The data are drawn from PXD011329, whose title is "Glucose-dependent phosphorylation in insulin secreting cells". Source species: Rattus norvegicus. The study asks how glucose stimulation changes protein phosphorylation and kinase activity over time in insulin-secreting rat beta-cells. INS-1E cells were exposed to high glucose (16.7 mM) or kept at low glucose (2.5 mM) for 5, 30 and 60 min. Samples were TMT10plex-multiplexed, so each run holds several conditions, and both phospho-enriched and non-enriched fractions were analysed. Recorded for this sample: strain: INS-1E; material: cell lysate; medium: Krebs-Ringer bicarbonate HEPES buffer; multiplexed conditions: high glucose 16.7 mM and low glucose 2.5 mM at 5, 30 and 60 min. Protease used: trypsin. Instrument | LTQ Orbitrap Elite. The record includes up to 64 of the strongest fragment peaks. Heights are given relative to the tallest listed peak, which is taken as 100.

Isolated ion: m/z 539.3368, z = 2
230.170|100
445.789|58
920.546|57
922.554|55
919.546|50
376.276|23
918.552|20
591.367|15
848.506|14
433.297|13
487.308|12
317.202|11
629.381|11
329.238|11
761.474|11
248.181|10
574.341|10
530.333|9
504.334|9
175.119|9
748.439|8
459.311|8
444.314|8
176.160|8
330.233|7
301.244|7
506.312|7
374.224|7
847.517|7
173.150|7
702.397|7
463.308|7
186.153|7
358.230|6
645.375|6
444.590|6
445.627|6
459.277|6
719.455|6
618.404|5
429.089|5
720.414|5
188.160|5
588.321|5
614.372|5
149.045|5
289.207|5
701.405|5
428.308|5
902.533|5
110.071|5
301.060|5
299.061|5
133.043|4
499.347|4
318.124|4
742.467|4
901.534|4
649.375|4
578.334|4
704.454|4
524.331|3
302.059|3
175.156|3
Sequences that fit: {"(+229.16)-SGLSAGK(+229.16)": "near certain, 99%"}
Modified residues: a TMT 6/10/11-plex tag on the N-terminus and a TMT 6/10/11-plex tag on K7 | Explained intensity: 33% | Bonds covered: 6 of 6 | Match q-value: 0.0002
Ion assignments: 230.170 [whole tag], 289.207 [a_1], 317.202 [b_1], 374.224 [b_2], 376.276 [y_1], 433.297 [y_2], 459.311 [a_3], 487.308 [b_3], 504.334 [y_3], 530.333 [prec-H2O^2], 574.341 [b_4], 591.367 [y_4], 645.375 [b_5], 702.397 [b_6], 704.454 [y_5], 761.474 [y_6]